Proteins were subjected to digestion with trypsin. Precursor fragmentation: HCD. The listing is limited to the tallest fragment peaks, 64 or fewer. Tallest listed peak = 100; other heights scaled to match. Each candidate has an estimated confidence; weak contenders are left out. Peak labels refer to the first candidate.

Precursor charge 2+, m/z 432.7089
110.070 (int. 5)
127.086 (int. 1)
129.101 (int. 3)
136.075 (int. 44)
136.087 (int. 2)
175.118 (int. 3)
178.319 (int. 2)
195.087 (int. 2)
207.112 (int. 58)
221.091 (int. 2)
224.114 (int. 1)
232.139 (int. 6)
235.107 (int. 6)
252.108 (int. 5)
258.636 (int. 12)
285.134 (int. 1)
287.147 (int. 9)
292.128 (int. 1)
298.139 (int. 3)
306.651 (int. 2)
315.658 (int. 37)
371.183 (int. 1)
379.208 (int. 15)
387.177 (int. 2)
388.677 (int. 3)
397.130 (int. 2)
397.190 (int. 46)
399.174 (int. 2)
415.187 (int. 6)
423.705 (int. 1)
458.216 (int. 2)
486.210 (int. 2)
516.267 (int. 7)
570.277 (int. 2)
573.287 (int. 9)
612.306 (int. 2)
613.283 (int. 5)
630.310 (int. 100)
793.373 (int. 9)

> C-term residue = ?
The residue is arginine (R).

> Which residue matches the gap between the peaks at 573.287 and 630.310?
The residue mass of glycine (G) is 57.021, which matches the gap of 57.023.

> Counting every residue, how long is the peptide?
It contains 8 residues.

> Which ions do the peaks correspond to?
110.070,imm H
136.075,imm Y
175.118,y1
195.087,int(GH)
207.112,a2
221.091,int(YG)
232.139,y2
235.107,b2
252.108,int(GGH)
258.636,y4++
285.134,int(HF)
287.147,y5++
292.128,b3
315.658,y6++
379.208,y3
388.677,y7-NH3++
397.190,y7++
399.174,int(GGHF)
423.705,parent-H2O++
458.216,a5
486.210,b5
516.267,y4
573.287,y5
613.283,y6-NH3
630.310,y6
793.373,y7

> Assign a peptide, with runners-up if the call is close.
{"AYGGHFGR": "99%"}

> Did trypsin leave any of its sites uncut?
There are none.

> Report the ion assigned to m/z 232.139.
At m/z 232.139: y2, corresponding to the last 2 residues (GR), charge 1+.

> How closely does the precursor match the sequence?
Calculation gives m/z 432.7092, hence an error of -0.7 ppm.

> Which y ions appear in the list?
y1, y2, y3, y4, y5, y6 and y7.